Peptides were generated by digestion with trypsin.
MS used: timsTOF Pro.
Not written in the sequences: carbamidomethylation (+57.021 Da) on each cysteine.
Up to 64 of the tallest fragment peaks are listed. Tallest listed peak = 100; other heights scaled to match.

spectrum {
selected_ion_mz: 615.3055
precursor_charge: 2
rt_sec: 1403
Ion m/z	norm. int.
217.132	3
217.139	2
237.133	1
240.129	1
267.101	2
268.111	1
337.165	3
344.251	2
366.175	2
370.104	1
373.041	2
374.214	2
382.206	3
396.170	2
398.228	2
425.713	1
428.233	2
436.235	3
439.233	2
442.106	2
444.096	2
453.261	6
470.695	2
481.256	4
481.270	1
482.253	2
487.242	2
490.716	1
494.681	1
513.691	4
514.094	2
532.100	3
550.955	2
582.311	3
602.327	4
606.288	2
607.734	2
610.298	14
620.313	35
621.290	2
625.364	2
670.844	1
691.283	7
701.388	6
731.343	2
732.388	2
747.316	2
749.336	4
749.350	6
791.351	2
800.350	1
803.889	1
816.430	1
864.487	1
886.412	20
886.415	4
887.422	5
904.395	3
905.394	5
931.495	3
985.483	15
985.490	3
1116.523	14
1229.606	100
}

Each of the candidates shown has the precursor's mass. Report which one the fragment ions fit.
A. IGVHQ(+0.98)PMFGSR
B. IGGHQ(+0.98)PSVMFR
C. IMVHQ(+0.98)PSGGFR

Answer: C
The counts of b and y ions that match are 1 for A, 1 for B and 8 for C.

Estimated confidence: high
Fragment ions:
1229.606  prec
620.313  y6
985.483  y9
1116.523  y10
610.298  b5
453.261  a4
749.350  y7
886.415  y8
481.256  b4
436.235  y4
731.343  y7-H2O
366.175  y7-H2O++
217.139  a2